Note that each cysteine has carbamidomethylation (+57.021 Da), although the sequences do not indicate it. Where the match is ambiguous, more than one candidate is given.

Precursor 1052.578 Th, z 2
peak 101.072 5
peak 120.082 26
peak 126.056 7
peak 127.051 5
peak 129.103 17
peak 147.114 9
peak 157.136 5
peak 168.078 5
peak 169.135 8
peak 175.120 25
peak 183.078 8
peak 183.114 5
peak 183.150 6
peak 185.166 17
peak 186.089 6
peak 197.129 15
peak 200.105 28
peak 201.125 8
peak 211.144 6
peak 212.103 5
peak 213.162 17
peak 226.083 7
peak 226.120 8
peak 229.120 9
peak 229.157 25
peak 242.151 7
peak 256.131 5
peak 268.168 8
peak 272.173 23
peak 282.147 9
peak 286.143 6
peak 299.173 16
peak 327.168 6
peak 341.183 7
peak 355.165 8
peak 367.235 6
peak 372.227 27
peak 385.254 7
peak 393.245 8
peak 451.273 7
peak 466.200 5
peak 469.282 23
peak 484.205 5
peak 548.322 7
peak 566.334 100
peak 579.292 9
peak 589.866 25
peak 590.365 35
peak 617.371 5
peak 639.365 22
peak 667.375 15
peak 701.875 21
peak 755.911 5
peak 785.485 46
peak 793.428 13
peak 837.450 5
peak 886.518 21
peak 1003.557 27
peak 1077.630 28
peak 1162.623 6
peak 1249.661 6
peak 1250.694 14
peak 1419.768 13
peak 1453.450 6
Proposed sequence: AQGDSLLGLGDPSLLTPPPGAK
Assignment confidence: 90%
Molecular formula: C93H154N24O31
Theoretical neutral mass: 2103.1212 Da
Measured neutral mass: 2103.141 Da
Order not shown by the fragments: A1-Q2, G3-L7, G8-L9, G10-D11, P12-L15, P19-A21
Identified fragments:
* 147.114 = y1
* 372.227 = y4
* 469.282 = y5
* 566.334 = y6
* 667.375 = y7
* 1077.630 = y11
* 1249.661 = y13
* 1419.768 = y15
* 200.105 = b2
* 129.103 = y1-H2O
* 201.125 = y2-NH3
* 701.875 = y15-NH3 2+
* 183.078 = b2-NH3
* 837.450 = b9-H2O
* 226.120 = int(PGA)
* 286.143 = int(LGD)
* 101.072 = imm Q

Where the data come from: Sampled organism(s): Homo sapiens. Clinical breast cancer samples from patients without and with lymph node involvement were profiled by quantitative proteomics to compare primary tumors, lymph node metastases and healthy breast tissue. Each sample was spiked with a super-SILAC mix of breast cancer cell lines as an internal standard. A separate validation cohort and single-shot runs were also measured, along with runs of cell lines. Conditions of this sample: material: cell line. Proteolysis: trypsin. Precursors were fragmented using HCD.